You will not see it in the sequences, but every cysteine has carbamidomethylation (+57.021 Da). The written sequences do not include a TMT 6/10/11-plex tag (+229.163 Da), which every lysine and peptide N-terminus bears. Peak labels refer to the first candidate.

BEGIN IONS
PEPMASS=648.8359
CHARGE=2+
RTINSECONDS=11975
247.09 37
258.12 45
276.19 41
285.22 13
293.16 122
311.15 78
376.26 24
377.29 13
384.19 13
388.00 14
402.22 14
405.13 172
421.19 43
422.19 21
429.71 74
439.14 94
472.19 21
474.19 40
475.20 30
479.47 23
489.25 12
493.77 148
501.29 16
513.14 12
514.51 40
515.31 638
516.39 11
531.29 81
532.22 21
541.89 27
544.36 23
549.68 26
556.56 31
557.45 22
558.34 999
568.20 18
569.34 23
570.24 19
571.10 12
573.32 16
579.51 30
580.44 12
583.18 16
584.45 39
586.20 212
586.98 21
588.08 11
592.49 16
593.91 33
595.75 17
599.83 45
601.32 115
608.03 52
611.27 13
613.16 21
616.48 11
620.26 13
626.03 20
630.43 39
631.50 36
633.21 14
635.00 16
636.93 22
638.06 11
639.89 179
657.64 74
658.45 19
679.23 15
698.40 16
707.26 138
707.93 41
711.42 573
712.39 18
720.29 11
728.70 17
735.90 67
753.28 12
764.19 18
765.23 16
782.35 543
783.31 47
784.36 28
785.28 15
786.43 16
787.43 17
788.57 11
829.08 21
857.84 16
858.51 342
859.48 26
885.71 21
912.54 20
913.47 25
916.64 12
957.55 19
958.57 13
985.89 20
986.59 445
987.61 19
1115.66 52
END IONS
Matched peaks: 293.16 is y2-H2O | 311.15 is y2 | 421.19 is y3-H2O | 439.14 is y3 | 515.31 is b3 | 516.39 is b3 isotope | 586.20 is y4 | 639.89 is precursor-H2O 2+ | 711.42 is b5 | 712.39 is b5 isotope | 782.35 is y6 | 783.31 is y6 isotope | 858.51 is b6 | 859.48 is b6 isotope | 986.59 is b7 | 987.61 is b7 isotope | 1115.66 is b8
Interpretation: GDIPVFQEY (99%)
Mods: only the fixed ones; Molecular formula: C58[13C]4H90N11[15N]O18; Theoretical neutral mass: 1295.6601 Da; Precursor mass error: -2.2 ppm; Matched intensity: 50%; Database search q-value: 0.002; Observed mass: 1295.657 Da; Termini: one end was not made by the enzyme

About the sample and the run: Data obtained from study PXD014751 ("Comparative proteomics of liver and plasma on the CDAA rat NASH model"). The sample was obtained from Rattus norvegicus. Sample conditions: strain: Han Wistar (RjHan:WI); time: 12 weeks on diet; diet: CDAA and CSAA animals mixed in one TMT plex. Digestion protease: trypsin. Which instrument and fragmentation? Orbitrap Fusion Lumos and CID. MS2 resolution: low (0.5 m/z tolerance).